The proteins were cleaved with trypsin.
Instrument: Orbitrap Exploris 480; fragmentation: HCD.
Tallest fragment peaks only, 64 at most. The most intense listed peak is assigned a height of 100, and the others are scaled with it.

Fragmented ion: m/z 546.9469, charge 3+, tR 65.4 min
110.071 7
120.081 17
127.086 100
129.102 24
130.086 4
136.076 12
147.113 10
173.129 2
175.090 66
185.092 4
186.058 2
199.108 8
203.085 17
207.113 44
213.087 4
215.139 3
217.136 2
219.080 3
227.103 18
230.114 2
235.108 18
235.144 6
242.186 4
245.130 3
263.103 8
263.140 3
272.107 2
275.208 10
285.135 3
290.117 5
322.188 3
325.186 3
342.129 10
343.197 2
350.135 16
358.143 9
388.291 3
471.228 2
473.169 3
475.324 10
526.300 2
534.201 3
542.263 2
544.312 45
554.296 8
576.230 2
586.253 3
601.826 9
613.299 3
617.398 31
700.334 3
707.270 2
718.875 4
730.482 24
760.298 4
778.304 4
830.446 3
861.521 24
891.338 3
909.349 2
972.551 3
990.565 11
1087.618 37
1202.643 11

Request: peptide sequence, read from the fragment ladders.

The neutral mass of the precursor (m/z 546.9469, 3+) is 1637.819 Da.

The y series is read from the C-terminus and starts from water plus a proton (19.018):
y1 147.113: +128.095 = K
y2 275.208: +128.095 = K
y3 388.291: +113.083 = L/I
y4 475.324: +87.033 = S
y6 617.398: +142.074 = perhaps A + A
y7 730.482: +113.084 = L/I
y8 861.521: +131.039 = M
y9 990.565: +129.044 = E
y10 1087.618: +97.053 = P
y11 1202.643: +115.025 = D
Intact peptide (MH+) less the final y ion: 436.18 = an unread stretch

b series, read from the N-terminus, beginning at a proton (1.007):
b2 203.085: +202.078 = a gap that may be A + M, or D + S, or T + T (this step gives no order)
b3 290.117: +87.032 = S
b? 778.304: +488.187 = an unread stretch
b? 909.349: +131.045 = M

Across the two ladders, b 290.117 to the complement of y 1202.643: 147.07 = F

Putting the steps together: [gap 202.078]SFDPEML[gap 142.074]SLKK. This is not a full sequence. I and L are not distinguished.

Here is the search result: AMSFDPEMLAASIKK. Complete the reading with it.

The gap of 202.078 is AM, calculated 202.078.
The gap of 142.074 is AA, calculated 142.074.
Total: 1637.816 Da calculated, 1637.819 Da from the precursor.

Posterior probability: 0.99
Fragment assignments: imm. F 120.08, y1-18 129.10, y1-17 130.09, y1 147.11, a2 175.09, internal DP-28 185.09, internal PE-28 199.11, b2 203.09, internal SF-28 207.11, internal DP 213.09, internal ML-28 217.14, internal MS 219.08, internal PE 227.10, internal AAS 230.11, internal SF 235.11, internal IK 242.19, internal ML 245.13, internal FD 263.10, b3-18 272.11, y2 275.21, b3 290.12, internal DPE 342.13, internal LAAS 343.20, internal SFD 350.14, internal PEM 358.14, y3 388.29, internal PEML 471.23, internal DPEM 473.17, y4 475.32, b5-18 534.20, internal PEMLA 542.26, y10^2+ 544.31, y11^2+ 601.83, internal PEMLAA 613.30, y6 617.40, y13^2+ 718.88, y7 730.48, b7-18 760.30, b7 778.30, y8 861.52, b8-18 891.34, b8 909.35, y9-18 972.55, y9 990.57, y10 1087.62, y11 1202.64